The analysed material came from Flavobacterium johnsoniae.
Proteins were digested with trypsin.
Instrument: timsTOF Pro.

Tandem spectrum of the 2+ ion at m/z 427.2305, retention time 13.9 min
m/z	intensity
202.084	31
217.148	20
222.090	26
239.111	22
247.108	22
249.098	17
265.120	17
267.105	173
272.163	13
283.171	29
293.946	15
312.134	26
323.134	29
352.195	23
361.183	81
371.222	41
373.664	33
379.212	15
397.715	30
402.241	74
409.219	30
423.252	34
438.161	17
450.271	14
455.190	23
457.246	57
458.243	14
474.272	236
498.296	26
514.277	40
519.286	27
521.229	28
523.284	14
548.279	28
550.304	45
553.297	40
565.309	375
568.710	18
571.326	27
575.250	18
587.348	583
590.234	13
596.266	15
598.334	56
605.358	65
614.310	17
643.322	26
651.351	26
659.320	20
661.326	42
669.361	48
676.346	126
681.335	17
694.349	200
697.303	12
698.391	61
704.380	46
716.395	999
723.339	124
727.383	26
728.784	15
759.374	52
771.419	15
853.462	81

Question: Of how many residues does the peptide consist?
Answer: 7 amino acid residues.

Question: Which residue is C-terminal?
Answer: R, that is, arginine.

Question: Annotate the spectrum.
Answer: 361.18 y3, 474.27 y4, 587.35 y5, 716.40 y6, 267.11 b2, 550.30 b5, 457.25 y4-NH3, 698.39 y6-H2O, 249.10 b2-H2O, 661.33 b6-H2O, 239.11 a2, 352.20 a3

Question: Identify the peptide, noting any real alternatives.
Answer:
  HELLGER (prob. 99%)

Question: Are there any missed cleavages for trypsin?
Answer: There are none.

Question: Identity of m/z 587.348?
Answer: Ion: y5. m/z: 587.348. Corresponds to the last 5 residues (LLGER), charge 1+.

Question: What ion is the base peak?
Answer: m/z 716.395 is assigned as y6, that is, the last 6 residues (ELLGER), charge 1+.